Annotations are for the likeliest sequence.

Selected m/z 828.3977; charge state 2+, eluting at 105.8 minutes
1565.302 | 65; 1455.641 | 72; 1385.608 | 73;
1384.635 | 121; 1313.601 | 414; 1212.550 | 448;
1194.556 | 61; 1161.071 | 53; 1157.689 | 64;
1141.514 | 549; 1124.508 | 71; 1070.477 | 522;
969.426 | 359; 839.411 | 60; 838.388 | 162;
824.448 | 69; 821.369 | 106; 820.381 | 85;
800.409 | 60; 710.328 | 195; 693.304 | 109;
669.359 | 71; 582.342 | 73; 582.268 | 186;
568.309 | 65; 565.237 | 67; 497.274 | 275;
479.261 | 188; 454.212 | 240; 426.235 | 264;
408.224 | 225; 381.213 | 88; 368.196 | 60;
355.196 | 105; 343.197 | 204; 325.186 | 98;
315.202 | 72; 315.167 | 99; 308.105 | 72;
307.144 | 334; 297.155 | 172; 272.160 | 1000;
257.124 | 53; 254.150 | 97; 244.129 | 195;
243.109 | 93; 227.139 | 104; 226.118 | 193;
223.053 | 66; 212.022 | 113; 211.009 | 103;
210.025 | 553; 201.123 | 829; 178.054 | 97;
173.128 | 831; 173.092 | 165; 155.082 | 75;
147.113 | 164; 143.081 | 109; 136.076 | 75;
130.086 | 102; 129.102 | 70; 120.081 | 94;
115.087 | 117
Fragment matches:
  147.11 y1+ +K
  307.14 y2+ +C(cam)
  454.21 y3+ +F
  582.27 y4+ +Q
  710.33 y5+ +Q
  838.39 y6+ +Q
  969.43 y7+ +M
  1070.48 y8+ +T
  1141.51 y9+ +A
  1212.55 y10+ +A
  1313.60 y11+ +T
  1384.64 y12+ +A
  201.12 b2+ +SL
  272.16 b3+ +A
  343.20 b4+ +A
  129.10 y1-H2O+
  130.09 y1-NH3+
  693.30 y5-NH3+
  821.37 y6-NH3+
  254.15 b3-H2O+
  325.19 b4-H2O+
  426.24 b5-H2O+
  497.27 b6-H2O+
  568.31 b7-H2O+
  669.36 b8-H2O+
  173.13 a2+
  315.20 a4+
  115.09 internal AA-CO
  143.08 internal AA
  155.08 internal AT-H2O
  173.09 internal AT
  226.12 internal AAT-H2O
  244.13 internal AAT
  257.12 internal QQ
  308.11 internal FC(cam)
  315.17 internal AATA
  120.08 imm(F)
Proposed sequence: SLAATAATMQQQFC(cam)K, 99%
Molecular formula: C69H114N20O23S2
Share of listed intensity explained: 76%
Bond coverage: 13 of 14
Protein match: Uncharacterized protein (LtaPh_0304900, A0A640KCT2)
Organism: Leishmania tarentolae
Measured neutral mass: 1654.781 Da
Order not fixed by the main ion series: S1-L2

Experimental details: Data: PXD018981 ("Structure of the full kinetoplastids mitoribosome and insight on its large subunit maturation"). Species in the dataset: Leishmania tarentolae and Trypanosoma cruzi cruzi. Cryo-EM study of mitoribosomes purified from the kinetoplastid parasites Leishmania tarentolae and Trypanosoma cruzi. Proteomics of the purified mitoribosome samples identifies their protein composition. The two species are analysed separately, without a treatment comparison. For digestion, trypsin was used. Peptides were fragmented with HCD and the spectra were recorded on Q Exactive.